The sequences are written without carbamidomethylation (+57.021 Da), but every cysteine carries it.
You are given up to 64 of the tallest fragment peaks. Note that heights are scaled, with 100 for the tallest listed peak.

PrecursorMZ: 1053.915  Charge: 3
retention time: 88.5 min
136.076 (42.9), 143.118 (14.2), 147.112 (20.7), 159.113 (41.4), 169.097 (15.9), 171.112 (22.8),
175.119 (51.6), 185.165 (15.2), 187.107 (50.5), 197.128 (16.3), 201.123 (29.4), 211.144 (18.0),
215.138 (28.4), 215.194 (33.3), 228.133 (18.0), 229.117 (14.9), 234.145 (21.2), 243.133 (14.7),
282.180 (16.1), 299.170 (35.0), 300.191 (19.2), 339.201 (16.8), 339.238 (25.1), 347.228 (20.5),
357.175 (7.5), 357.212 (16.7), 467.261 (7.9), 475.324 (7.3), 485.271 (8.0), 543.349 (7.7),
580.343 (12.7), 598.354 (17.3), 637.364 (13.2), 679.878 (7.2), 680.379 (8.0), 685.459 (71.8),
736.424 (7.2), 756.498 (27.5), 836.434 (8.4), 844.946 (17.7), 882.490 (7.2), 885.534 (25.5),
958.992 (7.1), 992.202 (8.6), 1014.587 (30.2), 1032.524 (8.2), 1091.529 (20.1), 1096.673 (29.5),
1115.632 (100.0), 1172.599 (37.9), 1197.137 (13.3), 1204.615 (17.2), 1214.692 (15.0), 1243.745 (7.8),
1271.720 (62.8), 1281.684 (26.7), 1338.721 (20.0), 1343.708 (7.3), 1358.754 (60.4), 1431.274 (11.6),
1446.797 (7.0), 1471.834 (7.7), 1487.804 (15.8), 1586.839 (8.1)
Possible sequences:
1. SVLGQLGITKVFSN[+0.9840]GADLSGVTEEAPLKLSK | 90%
PTMs: deamidation on N14
Elemental formula: C140H235N35O47
Calculated mass: 3158.7075 Da
Bond coverage: 20 of 30
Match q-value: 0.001
Observed mass: 3158.723 Da
Stretches of unproven order: S1-V2, G7-V11, S13-D17, P26-L27
Annotated peaks:
143.12 internal-LG-CO
147.11 y1
159.11 a2
169.10 b2-H2O
171.11 internal-LG
187.11 b2
197.13 internal-IT-H2O
201.12 internal-LS
211.14 internal-PL
215.14 internal-IT
229.12 internal-DL
234.15 y2
282.18 b3-H2O
299.17 internal-LGQ
300.19 b3
339.20 b4-H2O
339.24 internal-PLK
347.23 y3
357.18 internal-GADL
357.21 b4
467.26 b5-H2O
475.32 y4
485.27 b5
580.34 b6-H2O
598.35 b6
637.36 b7-H2O
679.88 y13^2
680.38 y13^2 iso1
685.46 y6
736.42 y14^2
756.50 y7
836.43 b17-NH3^2
844.95 b17^2
885.53 y8
958.99 y19^2
1014.59 y9
1032.52 y20^2
1096.67 b11
1115.63 y10
1214.69 y11
1243.75 b12
1271.72 y12
1281.68 y25^2
1358.75 y13
1471.83 y14

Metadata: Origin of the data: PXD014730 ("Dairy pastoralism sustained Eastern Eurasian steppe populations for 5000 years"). The sample comes from Homo sapiens. The sample: material: dental calculus; extract: demineralized, SP3 protein extraction. Protein digestion was performed with trypsin. Instrument of acquisition: Q Exactive.